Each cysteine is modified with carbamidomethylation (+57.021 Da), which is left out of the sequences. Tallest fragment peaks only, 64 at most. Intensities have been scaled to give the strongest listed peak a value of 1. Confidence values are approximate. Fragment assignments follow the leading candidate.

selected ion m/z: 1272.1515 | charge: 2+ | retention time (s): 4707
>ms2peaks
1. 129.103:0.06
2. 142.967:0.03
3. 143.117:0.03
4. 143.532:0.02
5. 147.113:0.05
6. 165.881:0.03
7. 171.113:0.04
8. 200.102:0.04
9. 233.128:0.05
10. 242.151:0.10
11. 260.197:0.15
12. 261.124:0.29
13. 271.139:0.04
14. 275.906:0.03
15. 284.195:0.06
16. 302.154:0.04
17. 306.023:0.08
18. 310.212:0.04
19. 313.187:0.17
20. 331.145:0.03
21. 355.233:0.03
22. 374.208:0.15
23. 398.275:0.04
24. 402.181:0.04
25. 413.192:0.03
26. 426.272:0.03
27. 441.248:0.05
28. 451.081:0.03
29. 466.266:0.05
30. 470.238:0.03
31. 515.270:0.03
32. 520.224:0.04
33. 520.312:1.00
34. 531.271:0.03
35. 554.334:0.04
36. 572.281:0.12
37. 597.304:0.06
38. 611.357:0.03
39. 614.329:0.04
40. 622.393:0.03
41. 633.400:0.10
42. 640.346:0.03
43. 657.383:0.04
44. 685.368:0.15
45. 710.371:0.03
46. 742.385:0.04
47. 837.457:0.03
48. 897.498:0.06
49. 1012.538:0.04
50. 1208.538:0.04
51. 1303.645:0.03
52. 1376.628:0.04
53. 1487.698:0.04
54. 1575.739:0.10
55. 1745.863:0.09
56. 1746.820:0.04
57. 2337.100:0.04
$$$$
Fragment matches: 147.113 is y1 +K | 260.197 is y2 +I | 520.312 is y4 +PY | 633.400 is y5 +I | 897.498 is y7 +YT | 1012.538 is y8 +D | 1575.739 is y13 | 1745.863 is y15 +GL | 171.113 is b2 +IG | 284.195 is b3 +I | 355.233 is b4 +A | 426.272 is b5 +A | 554.334 is b6 +Q | 685.368 is b7 +M | 129.103 is y1-H2O | 1487.698 is y12-NH3 | 837.457 is b9-H2O | 143.117 is a2 | 398.275 is a5 | 200.102 is int(AQ) | 233.128 is int(PY-CO) | 242.151 is int(GIA) | 261.124 is int(PY) | 271.139 is int(AAQ) | 302.154 is int(MLG) | 313.187 is int(LAQ) | 331.145 is int(AQM) | 374.208 is int(IPY) | 402.181 is int(AAQM)
Potential peptides:
* IGIAAQMLGLAQGCFDYTIPYIK (very high, 99%)
Calculated mass: 2542.2964 Da | Mass error: -3.1 ppm | Protein match: Short/branched chain specific acyl-CoA dehydrogenase, mitochondrial (ACADSB, P45954) | Position in protein: 295-317 | Taxon: Homo sapiens | Observed mass: 2542.288 Da | Stretches of unproven order: I1-G2, G9-L10, A11-F15, Y17-T18, P20-Y21

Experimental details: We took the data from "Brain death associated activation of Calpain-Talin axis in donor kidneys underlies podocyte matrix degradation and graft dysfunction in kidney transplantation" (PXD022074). This one is from Homo sapiens. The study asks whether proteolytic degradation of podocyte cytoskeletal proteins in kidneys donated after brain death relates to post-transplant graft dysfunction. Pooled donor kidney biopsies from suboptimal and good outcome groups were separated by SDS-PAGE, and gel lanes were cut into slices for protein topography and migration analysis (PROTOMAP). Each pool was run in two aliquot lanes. Sample conditions: run type: fraction series; material: kidney cortex biopsy, pooled; fraction: gel slice 14. The digestion used trypsin. Source instrument: Q Exactive HF.